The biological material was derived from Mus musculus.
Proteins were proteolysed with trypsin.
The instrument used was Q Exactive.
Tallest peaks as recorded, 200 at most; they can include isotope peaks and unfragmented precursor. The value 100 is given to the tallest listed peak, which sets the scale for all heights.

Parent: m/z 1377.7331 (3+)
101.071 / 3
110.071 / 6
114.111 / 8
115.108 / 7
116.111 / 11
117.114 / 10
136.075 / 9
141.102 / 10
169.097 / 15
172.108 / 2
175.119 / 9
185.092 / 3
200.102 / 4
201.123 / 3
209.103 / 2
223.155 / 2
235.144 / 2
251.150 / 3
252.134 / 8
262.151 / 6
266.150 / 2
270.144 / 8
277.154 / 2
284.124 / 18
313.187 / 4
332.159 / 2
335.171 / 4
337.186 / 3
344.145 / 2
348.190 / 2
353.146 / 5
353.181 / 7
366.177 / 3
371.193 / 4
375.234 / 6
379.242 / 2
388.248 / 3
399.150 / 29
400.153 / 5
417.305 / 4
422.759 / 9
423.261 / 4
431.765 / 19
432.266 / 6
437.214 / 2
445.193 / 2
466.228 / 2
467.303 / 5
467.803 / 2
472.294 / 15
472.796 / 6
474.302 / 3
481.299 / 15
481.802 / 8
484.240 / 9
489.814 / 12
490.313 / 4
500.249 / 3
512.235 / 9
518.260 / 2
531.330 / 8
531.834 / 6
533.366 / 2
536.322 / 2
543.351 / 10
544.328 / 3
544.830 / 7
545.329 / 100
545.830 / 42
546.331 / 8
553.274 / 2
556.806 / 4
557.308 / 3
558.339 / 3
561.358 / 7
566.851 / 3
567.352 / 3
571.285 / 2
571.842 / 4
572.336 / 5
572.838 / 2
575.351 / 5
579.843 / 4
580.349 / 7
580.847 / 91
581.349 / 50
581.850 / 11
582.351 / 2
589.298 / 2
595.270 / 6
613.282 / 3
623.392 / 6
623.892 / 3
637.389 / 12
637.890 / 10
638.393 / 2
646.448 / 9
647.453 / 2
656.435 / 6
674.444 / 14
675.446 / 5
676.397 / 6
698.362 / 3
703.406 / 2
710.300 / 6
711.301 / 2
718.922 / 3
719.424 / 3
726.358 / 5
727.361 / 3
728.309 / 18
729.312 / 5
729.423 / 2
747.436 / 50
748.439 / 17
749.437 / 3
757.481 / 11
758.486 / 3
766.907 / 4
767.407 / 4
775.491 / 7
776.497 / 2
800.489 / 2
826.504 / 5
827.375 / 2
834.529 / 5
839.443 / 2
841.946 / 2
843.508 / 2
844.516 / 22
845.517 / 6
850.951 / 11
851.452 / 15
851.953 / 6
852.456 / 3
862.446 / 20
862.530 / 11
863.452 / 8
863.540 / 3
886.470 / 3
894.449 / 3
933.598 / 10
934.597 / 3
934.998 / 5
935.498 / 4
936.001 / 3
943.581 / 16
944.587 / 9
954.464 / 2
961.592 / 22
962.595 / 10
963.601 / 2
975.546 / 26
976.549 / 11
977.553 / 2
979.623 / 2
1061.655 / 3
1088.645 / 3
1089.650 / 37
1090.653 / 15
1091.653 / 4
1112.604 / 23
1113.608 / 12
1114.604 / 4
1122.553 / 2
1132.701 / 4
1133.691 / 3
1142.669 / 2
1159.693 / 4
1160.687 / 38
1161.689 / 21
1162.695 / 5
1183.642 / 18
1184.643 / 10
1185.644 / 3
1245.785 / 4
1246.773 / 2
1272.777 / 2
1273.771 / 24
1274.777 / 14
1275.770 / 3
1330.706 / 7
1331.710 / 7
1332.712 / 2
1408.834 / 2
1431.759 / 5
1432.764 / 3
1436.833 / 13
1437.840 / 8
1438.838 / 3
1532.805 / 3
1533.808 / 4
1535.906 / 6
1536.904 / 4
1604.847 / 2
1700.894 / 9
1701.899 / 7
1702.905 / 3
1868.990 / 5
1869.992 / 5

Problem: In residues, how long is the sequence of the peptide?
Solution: Residues: 37.

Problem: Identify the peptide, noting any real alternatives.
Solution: (+144.10)-K(+144.10)GSITSVQAIYVPADDLTDPAPATTFAHLDATTVLSR - 99%

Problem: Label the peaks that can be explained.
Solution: 545.329 b8++ | 580.847 b9++ | 747.436 y7 | 581.349 b9++ iso1 | 545.830 b8++ iso1 | 1160.687 b9 | 1089.650 b8 | 399.150 int(PADD) | 975.546 y9 | 1273.771 b10 | 1112.604 y10 | 961.592 b7 | 844.516 b6-H2O | 1161.689 b9 iso1 | 431.765 b6++ | 284.124 int(PAD) | 1183.642 y11 | 748.439 y7 iso1 | 943.581 b7-H2O | 472.294 b7-H2O++ | 169.097 int(PA) | 481.299 b7++ | 1090.653 b8 iso1 | 851.452 y16++ iso1 | 674.444 b4 | 1274.777 b10 iso1 | 1436.833 b11 | 1113.608 y10 iso1 | 637.389 b10++ | 850.951 y16++ | 581.850 b9++ iso2 | 757.481 b5-H2O | 976.549 y9 iso1 | 116.111 tag reporter | 862.530 b6 | 117.114 tag reporter | 141.102 int(PA-CO) | 1184.643 y11 iso1 | 933.598 a7 | 962.595 b7 iso1 | 637.890 b10++ iso1 | 543.351 b3-H2O | 175.119 y1 | 136.075 imm Y | 422.759 b6-H2O++ | 646.448 a4 | 1700.894 y16 | 512.235 int(PADDL) | 944.587 b7-H2O iso1 | 252.134 int(PAT-H2O) | 481.802 b7++ iso1 | 1437.840 b11 iso1 | 546.331 b8++ iso2 | 114.111 tag reporter | 270.144 int(PAT) | 775.491 b5 | 115.108 tag reporter | 1701.899 y16 iso1 | 1330.706 y12 | 561.358 b3 | 1331.710 y12 iso1 | 432.266 b6++ iso1 | 375.234 y3 | 1535.906 b12 | 676.397 y6 | 262.151 y2 | 110.071 imm H | 845.517 b6-H2O iso1 | 656.435 b4-H2O | 472.796 b7-H2O++ iso1 | 851.953 y16++ iso2 | 575.351 y5 | 1869.992 y18 iso1 | 934.998 y18++ | 1431.759 y13 | 1868.990 y18 | 1162.695 b9 iso2 | 675.446 b4 iso1 | 572.336 b9-NH3++ | 400.153 int(PADD) iso1 | 834.529 a6 | 417.305 b1 | 1536.904 b12 iso1 | 556.806 y10++ | 1114.604 y10 iso2 | 423.261 b6-H2O++ iso1 | 1091.653 b8 iso2 | 371.193 int(PATT) | 766.907 y14++ | 767.407 y14++ iso1 | 313.187 int(QAI) | 935.498 y18++ iso1 | 200.102 int(QA) | 571.842 b9-H2O++ | 1533.808 y14 iso1 | 1275.770 b10 iso2 | 1185.644 y11 iso2 | 101.071 imm Q | 1532.805 y14 | 758.486 b5-H2O iso1 | 934.597 a7 iso1 | 1432.764 y13 iso1 | 1438.838 b11 iso2 | 544.328 b3-NH3 | 613.282 int(PADDLT) | 388.248 b5++ | 1702.905 y16 iso2 | 936.001 y18++ iso2 | 474.302 y4 | 557.308 y10++ iso1 | 852.456 y16++ iso3 | 337.186 int(PAPA) | 886.470 y17++ | 718.922 b11++ | 719.424 b11++ iso1 | 749.437 y7 iso2 | 1061.655 a8 | 366.177 int(HLD) | 251.150 int(HL) | 201.123 int(SI) | 863.540 b6 iso1 | 729.423 y7-H2O | 437.214 int(AHLD) | 977.553 y9 iso2 | 582.351 b9++ iso3 | 223.155 int(HL-CO) | 209.103 int(AH) | 572.838 b9-NH3++ iso1 | 638.393 b10++ iso2 | 589.298 int(PATTFA) | 647.453 a4 iso1 | 533.366 a3 | 1408.834 a11 | 1332.712 y12 iso2 | 1142.669 b9-H2O | 172.108 int(QA-CO) | 266.150 int(PAP) | 518.260 int(PATTF) | 536.322 b8-H2O++ | 348.190 int(AIY) | 445.193 int(DDLT) | 344.145 int(DDL) | 379.242 b5-H2O++ | 277.154 int(IY) | 776.497 b5 iso1 | 841.946 y16-H2O++ | 963.601 b7 iso2

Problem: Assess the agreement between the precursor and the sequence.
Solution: That is an error of -0.1 ppm, since the calculated m/z is 1377.7333.

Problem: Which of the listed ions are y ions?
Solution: y1, y2, y3, y4, y5, y6, y7, y9, y10, y11, y12, y13, y14, y16, y17 and y18.